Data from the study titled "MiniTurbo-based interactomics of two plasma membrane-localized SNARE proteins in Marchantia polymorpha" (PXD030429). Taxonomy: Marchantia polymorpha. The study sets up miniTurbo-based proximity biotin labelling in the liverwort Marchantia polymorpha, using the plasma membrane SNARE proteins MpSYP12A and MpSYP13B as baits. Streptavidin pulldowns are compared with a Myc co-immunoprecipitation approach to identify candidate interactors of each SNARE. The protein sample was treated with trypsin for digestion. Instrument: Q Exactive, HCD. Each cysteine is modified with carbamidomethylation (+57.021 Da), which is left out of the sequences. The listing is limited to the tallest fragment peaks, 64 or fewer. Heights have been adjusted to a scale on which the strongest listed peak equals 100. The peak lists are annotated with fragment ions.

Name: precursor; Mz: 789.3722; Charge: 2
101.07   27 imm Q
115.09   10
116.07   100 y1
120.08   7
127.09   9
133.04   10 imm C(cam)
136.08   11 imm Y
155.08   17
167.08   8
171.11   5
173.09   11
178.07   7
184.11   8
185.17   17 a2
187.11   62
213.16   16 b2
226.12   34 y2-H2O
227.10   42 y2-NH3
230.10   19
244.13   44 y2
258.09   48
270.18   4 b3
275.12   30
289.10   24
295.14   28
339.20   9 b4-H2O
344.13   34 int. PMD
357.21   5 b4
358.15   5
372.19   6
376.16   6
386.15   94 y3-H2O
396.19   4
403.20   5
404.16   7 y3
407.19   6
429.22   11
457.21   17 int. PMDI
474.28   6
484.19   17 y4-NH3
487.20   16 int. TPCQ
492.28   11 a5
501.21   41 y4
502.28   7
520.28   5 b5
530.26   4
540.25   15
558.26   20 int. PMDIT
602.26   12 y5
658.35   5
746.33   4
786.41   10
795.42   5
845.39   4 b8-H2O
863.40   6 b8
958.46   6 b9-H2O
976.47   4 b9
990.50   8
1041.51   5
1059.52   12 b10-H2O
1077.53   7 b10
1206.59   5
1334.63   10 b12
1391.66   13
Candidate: VLGSYPMDITPCQP
Chance of being right: 99%
Could also be: none in contention
Chemical formula: C69H108N16O22S2
Calculated monoisotopic mass: 1576.7266 Da
Precursor mass error: +2.1 ppm
Matched intensity: 60%
Bond coverage: 10 of 13